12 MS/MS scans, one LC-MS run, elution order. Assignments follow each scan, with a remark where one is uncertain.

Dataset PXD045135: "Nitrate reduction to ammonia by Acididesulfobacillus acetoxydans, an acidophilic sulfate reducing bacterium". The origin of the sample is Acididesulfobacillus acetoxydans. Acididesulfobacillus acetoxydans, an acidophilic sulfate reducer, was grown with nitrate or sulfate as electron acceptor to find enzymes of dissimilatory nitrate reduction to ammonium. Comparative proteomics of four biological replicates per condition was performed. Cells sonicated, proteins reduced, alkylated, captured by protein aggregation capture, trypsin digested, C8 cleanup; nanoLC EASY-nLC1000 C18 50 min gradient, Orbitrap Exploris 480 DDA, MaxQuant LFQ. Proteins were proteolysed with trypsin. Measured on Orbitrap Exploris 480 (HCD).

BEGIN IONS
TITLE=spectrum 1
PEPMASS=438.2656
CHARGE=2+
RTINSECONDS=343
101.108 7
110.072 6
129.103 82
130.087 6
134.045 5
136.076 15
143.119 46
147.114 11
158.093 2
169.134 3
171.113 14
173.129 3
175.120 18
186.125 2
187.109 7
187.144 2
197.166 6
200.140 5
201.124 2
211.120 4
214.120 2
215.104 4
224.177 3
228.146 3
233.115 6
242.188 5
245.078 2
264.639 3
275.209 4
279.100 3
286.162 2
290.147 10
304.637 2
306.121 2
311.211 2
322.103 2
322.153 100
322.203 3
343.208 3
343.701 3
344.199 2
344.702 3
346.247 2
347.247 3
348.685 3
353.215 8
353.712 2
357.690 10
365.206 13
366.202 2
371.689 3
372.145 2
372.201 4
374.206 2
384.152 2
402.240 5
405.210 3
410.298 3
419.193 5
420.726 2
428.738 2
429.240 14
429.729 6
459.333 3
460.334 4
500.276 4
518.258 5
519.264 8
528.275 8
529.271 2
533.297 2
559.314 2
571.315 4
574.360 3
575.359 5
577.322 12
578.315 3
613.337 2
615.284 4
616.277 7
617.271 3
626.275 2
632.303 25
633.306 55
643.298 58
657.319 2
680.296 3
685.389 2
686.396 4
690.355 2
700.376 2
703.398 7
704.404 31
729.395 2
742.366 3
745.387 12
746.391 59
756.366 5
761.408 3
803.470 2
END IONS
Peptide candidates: no reliable match

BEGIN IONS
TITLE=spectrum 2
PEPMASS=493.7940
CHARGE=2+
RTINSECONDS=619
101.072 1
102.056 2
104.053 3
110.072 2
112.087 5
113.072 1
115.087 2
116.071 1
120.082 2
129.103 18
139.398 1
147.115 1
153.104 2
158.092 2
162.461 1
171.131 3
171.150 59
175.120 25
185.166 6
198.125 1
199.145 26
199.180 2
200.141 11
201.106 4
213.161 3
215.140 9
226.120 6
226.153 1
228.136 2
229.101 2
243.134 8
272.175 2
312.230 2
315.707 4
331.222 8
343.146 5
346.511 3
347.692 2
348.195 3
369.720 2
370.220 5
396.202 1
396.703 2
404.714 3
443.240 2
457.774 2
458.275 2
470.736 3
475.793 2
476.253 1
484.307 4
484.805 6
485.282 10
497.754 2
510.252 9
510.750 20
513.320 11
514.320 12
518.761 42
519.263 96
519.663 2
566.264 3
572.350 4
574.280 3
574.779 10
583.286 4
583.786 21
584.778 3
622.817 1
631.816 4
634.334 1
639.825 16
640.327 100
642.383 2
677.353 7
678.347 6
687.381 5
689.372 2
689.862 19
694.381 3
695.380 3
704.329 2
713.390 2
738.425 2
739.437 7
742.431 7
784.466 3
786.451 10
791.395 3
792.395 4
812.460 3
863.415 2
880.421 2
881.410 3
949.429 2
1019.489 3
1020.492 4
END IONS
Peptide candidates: unidentified

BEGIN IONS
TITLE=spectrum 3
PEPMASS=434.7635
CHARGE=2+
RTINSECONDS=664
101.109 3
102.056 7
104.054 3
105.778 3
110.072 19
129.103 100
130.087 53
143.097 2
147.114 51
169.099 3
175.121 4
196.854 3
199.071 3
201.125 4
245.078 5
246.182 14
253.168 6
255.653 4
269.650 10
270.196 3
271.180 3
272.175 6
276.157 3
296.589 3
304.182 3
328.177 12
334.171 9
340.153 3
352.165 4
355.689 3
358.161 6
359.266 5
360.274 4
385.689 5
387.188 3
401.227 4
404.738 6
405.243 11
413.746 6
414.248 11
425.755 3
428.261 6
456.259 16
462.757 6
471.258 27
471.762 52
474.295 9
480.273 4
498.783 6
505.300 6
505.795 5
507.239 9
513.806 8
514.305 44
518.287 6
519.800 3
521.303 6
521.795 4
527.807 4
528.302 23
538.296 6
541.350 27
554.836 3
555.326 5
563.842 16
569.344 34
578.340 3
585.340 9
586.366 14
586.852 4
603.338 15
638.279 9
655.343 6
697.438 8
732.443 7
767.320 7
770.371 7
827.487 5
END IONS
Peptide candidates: unknown
A peptide near this m/z would explain some peaks: IREGLKEDIVK [z=3] - y1+ = 147.11 | y2+ = 246.18 | y3+ = 359.27 | b4+ = 456.26 | y4+ = 474.30 | b5+ = 569.34 | y5+ = 603.34 | b6+ = 697.44

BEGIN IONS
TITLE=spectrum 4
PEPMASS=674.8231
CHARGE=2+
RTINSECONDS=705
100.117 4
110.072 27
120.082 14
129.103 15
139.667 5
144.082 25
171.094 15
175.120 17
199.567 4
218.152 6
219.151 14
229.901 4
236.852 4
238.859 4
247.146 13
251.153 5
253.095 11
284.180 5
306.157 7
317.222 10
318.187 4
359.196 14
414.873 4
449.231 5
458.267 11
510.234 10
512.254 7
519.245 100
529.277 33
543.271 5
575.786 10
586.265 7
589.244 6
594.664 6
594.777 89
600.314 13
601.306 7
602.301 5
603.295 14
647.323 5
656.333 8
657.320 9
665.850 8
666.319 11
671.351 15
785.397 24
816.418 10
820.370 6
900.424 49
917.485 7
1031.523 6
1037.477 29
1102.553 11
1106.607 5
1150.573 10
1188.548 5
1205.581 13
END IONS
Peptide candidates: no reliable match

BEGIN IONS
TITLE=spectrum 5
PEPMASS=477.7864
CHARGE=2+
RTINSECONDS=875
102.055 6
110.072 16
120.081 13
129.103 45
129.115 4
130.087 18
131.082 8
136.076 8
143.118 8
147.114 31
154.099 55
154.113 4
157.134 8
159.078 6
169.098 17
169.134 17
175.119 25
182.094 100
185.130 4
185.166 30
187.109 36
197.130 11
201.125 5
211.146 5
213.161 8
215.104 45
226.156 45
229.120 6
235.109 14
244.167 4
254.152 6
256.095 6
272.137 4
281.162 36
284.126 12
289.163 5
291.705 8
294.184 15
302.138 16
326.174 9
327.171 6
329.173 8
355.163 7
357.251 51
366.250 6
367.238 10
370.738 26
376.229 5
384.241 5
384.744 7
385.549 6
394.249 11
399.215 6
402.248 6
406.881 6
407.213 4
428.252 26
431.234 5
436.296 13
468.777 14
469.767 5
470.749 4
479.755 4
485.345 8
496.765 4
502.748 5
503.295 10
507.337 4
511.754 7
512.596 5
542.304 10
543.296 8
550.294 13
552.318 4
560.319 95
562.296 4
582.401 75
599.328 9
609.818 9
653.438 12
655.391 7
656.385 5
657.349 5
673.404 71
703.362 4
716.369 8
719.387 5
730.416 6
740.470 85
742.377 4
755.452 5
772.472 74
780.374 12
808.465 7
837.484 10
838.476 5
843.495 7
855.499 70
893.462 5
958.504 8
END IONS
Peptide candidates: no peptide assigned

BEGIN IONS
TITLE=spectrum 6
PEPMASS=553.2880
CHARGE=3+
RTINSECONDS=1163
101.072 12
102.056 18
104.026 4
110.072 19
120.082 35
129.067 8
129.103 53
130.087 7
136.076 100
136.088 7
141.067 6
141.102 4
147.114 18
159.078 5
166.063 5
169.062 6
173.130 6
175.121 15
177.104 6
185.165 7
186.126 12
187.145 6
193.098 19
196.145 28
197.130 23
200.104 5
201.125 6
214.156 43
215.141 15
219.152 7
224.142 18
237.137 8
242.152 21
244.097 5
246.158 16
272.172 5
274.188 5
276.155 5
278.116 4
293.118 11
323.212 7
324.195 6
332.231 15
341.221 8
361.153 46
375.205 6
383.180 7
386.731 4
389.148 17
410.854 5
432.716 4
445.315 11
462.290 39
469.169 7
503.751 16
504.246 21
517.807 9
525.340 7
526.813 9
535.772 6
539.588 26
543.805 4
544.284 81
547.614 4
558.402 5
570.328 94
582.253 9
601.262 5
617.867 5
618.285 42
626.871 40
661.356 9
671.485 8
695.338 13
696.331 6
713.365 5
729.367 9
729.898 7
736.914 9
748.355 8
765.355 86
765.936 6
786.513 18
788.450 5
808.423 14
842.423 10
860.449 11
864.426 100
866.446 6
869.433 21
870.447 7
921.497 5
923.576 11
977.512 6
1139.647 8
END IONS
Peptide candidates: no confident match
A peptide near this m/z would explain some peaks: QIVFNEEAR [z=2] - y1+ = 175.12 | y2+ = 246.16 | b3+ = 341.22 | y5+ = 618.29 | y6+ = 765.36 | y7+ = 864.43 | y8+ = 977.51

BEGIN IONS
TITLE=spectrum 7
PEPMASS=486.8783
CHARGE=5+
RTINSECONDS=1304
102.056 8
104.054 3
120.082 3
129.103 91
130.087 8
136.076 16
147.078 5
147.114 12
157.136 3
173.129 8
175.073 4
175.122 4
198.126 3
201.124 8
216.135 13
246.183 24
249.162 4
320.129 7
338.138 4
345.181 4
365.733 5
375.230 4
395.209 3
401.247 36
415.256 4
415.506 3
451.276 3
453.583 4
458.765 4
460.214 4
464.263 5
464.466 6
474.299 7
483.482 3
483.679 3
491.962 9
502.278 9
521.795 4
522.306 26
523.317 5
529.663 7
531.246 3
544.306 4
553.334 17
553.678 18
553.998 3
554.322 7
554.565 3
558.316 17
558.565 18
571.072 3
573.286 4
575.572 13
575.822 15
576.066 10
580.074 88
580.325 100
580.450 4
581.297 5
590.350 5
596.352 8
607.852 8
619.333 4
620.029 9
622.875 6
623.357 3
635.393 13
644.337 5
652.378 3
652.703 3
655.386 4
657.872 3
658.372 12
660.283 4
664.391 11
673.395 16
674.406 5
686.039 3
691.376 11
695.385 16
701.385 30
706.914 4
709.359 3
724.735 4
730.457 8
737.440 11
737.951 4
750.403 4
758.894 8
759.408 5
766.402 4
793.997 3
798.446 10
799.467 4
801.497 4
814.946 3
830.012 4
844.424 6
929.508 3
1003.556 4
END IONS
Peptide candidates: not identified

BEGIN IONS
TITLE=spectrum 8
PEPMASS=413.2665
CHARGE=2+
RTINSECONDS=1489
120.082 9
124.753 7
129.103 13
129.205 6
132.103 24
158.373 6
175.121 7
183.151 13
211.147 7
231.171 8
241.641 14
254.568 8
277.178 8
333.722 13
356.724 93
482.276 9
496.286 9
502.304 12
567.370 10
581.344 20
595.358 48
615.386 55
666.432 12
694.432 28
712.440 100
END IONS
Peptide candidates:
1. LPLNQLK (favoured, 70%)
Interpreted peaks: y1-H2O+ = 129.10 | a2+ = 183.15 | b2+ = 211.15 | y6++ = 356.72 | y4+ = 502.30 | y5+ = 615.39 | y6+ = 712.44

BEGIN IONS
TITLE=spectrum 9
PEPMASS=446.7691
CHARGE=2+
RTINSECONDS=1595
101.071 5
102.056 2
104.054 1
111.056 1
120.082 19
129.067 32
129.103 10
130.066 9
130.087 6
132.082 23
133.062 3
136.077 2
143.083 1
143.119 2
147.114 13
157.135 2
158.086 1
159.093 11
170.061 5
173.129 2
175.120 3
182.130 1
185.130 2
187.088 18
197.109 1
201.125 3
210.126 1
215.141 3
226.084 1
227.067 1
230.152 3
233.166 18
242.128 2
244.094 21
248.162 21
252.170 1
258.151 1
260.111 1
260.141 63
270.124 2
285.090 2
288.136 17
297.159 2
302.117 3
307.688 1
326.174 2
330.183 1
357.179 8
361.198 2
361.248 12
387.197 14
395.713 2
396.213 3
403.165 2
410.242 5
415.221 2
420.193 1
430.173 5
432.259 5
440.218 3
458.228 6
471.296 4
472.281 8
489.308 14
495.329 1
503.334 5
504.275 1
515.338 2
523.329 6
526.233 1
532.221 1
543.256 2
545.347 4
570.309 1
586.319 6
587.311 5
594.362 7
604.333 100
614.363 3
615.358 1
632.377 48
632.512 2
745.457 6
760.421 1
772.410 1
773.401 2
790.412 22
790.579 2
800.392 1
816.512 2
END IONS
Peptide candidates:
1. FISLSGLR (probable, 85%)
Calculated mass: 891.5178 Da | Bonds covered: 5 of 7 | Organism: Acididesulfobacillus acetoxydans
Interpreted peaks: Imm-F = 120.08 | y1+ = 175.12 | a2+ = 233.17 | y6-H2O++ = 307.69 | b3-H2O+ = 330.18 | y4+ = 432.26 | y5+ = 545.35 | y6-H2O+ = 614.36 | y6+ = 632.38 | y7+ = 745.46

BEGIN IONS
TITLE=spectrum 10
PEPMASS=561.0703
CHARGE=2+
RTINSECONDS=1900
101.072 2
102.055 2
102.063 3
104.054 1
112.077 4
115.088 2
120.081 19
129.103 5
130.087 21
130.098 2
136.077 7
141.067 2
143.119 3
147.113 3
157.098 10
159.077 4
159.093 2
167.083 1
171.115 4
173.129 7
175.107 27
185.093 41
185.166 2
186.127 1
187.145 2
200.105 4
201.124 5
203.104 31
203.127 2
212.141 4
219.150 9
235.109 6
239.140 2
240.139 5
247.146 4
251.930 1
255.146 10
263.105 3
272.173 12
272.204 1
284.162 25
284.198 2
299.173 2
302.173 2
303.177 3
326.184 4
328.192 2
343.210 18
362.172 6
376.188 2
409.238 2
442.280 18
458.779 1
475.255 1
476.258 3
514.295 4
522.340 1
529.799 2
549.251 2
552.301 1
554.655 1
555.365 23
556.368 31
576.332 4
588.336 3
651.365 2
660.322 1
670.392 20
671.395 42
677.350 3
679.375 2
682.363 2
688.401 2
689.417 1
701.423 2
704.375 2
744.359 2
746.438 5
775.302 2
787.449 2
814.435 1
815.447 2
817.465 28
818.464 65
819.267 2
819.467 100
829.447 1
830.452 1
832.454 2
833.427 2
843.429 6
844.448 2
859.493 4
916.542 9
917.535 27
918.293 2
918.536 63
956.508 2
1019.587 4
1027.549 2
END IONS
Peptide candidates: unassigned
A peptide near this m/z would explain some peaks: TTVFDLVAPR [z=2] - b2+ = 203.10 | y2+ = 272.17 | b3+ = 302.17 | y3+ = 343.21 | y4+ = 442.28 | y5+ = 555.37 | y6+ = 670.39 | b6+ = 677.35

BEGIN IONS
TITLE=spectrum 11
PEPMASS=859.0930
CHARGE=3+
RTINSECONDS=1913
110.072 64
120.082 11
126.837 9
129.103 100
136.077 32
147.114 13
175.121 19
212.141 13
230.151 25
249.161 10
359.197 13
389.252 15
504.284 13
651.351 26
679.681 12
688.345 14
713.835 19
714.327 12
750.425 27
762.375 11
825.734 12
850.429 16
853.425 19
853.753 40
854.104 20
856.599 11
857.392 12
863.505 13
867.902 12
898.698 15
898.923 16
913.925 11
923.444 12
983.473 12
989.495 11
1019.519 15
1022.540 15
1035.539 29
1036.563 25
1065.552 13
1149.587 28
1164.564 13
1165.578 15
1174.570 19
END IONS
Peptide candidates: unassigned

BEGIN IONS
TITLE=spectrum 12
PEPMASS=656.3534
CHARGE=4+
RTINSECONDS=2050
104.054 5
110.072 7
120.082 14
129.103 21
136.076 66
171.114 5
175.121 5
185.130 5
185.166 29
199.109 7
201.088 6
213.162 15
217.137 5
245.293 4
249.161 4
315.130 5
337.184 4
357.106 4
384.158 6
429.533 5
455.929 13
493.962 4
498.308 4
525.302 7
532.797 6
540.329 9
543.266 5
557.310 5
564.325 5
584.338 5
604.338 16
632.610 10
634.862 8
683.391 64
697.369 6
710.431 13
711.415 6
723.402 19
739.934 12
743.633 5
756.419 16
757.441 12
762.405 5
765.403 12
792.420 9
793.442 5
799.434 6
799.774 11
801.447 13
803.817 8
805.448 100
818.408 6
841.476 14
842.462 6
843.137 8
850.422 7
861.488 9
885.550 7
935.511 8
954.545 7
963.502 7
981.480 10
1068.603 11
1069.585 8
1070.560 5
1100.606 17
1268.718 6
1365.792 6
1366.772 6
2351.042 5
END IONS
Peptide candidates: no reliable match